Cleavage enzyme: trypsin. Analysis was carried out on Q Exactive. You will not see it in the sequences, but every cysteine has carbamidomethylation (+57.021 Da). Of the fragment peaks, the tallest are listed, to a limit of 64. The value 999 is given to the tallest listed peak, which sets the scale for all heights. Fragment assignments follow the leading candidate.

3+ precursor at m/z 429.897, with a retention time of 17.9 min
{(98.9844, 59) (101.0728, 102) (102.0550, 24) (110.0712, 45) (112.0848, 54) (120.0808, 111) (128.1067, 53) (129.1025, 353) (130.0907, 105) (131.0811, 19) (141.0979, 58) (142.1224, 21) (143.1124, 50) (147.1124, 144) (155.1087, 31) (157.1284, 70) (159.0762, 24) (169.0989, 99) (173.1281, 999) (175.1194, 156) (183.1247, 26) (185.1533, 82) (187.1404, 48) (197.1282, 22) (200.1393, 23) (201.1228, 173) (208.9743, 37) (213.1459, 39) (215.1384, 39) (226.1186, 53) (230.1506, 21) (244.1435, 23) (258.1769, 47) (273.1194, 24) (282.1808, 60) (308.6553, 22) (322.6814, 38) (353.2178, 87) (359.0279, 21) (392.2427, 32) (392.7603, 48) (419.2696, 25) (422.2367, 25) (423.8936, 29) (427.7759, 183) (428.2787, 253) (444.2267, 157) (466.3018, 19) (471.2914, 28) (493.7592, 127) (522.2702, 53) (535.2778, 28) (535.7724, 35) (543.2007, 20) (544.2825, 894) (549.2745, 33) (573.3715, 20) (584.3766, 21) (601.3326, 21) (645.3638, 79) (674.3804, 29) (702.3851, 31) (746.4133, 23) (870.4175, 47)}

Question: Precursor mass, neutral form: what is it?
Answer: Taking the proton mass 1.00728 off the m/z and then multiplying by 3 gives 1286.669 Da.

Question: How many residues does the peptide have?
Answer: Peptide length = 11 residues.

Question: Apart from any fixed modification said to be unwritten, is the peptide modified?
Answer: No modification to report.

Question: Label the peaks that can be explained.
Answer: y1 175.12, y5++ 322.68, y7++ 444.23, y8++ 493.76, y9++ 544.28, b2 201.12, y7-NH3 870.42, y9-H2O++ 535.28, y9-NH3++ 535.77, a2 173.13, p-H2O+++ 423.89, int IT-H2O 197.13, int IT 215.14, imm(E) 102.06

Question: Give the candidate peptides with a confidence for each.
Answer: SITVNEAQNRR, 99%